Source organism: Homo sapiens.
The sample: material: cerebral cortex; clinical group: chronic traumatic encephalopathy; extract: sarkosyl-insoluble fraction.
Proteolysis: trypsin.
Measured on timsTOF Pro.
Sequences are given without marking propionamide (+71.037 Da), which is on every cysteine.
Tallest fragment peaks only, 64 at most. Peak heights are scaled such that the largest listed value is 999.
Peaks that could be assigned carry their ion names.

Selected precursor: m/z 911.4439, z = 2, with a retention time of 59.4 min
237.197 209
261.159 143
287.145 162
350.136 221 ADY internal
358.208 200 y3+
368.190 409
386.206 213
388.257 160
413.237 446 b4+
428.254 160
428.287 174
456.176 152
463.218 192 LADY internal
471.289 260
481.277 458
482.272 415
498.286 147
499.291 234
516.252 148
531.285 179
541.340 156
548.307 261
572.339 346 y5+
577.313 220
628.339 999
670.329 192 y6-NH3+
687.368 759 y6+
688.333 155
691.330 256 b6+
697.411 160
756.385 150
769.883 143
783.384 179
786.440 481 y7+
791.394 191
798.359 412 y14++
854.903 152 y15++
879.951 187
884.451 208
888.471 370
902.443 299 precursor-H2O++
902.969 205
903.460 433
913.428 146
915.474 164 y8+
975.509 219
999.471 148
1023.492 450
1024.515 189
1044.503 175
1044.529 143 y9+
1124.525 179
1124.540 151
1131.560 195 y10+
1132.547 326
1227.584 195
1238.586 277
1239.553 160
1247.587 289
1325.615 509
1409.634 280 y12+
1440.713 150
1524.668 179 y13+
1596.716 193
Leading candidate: ILADYDSEEVDLTNPK
Confidence: 0.99
Molecular formula: C79H124N18O31
Precursor error: +2.9 ppm
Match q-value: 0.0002
Taxon: Homo sapiens
Precursor neutral mass: 1820.873 Da
Specificity: one end was not made by the enzyme